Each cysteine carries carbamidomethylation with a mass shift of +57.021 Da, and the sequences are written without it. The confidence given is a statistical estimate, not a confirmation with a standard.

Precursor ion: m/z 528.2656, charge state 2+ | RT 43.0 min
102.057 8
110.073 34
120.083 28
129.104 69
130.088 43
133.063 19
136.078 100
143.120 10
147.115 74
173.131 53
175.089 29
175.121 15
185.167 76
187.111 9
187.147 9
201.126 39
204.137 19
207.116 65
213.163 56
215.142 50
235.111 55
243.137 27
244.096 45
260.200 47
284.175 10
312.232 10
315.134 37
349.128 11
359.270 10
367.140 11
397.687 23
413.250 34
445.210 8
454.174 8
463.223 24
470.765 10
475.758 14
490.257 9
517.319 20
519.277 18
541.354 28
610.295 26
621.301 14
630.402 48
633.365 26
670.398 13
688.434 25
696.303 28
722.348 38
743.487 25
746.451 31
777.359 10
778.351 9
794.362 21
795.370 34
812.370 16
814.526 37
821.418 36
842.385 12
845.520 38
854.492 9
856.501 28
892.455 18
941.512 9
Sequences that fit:
#1 YAVTMDDLK	confident
Elemental formula: C46H74N10O16S
Error: +15.3 ppm
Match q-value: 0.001
From protein: Transketolase (tkt, A0AAW9JZU0)
Taxon: Carnobacterium maltaromaticum
Cleavage: one end was not made by the enzyme
Order taken from the database: none
Annotation:
  129.104 y1-H2O
  130.088 y1-NH3
  136.078 imm(Y)
  147.115 y1
  207.116 a2
  235.111 b2
  260.200 y2
  490.257 y4
  621.301 y5
  722.348 y6
  821.418 y7
  892.455 y8

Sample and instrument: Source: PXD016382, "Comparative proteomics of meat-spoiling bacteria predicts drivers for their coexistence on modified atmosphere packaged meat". Experimental condition: material: bacterial cells; medium: meat simulation medium; time: exponential growth phase. Cleaved with trypsin. Instrument: Q Exactive HF-X (fragmentation by HCD).